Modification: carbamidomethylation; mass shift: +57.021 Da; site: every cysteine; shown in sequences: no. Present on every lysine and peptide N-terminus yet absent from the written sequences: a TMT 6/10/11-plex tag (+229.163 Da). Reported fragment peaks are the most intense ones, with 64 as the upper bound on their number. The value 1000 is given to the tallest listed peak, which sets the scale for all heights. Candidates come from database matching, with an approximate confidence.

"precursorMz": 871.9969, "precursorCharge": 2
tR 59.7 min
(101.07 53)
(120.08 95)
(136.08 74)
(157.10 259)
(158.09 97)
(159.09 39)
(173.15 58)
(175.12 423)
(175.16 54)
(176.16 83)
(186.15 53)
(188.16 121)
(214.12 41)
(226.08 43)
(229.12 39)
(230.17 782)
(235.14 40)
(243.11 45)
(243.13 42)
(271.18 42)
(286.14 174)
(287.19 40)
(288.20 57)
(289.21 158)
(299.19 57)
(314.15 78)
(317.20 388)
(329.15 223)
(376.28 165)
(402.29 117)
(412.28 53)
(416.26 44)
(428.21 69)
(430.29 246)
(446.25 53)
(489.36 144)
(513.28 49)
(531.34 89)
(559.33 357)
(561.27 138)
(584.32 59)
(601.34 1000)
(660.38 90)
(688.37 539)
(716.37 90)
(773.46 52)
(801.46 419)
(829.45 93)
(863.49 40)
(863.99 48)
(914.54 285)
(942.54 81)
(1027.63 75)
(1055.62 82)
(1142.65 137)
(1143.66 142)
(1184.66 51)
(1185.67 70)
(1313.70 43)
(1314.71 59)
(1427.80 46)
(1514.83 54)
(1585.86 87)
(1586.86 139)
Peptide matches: {"SLEELLLDANQLR": "99%"}
PTMs: only the fixed ones | Mass error: +0.9 ppm | Share of listed intensity explained: 74% | Cleavages seen: 11 of 12 | Residues the ladder does not order: A9-N10
Peak annotations: y1 175.12 | y2 288.20 | y3 416.26 | y5 601.34 | y6 716.37 | y7 829.45 | y8 942.54 | y9 1055.62 | y10 1184.66 | y11 1313.70 | b1 317.20 | b2 430.29 | b3 559.33 | b4 688.37 | b5 801.46 | b6 914.54 | b7 1027.63 | b8 1142.65 | y1-NH3 158.09 | y2-NH3 271.18 | y4-NH3 513.28 | y5-NH3 584.32 | b2-H2O 412.28 | a1 289.21 | a2 402.29 | a3 531.34 | a4 660.38 | a5 773.46 | prec-NH3^2 863.49 | int. LD 229.12 | int. NQ 243.11 | int. LE 243.13 | int. ANQ 314.15 | imm Q 101.07 | tag ion 230.17 | prec-NH3^2 isotope 863.99 | b8 isotope 1143.66 | y10 isotope 1185.67 | y11 isotope 1314.71

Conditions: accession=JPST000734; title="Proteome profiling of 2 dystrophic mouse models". Organism: Mus musculus. Sample conditions: strain: C57BL/6 background; material: tibialis anterior muscle; health: mixed: healthy and Duchenne muscular dystrophy models; time: 16 weeks of age; multiplexed genotypes: wild type, mdx, mdx52 (3 mice each); fraction: IEF fraction 21. enzyme=trypsin. Run on Q Exactive, fragmented with HCD.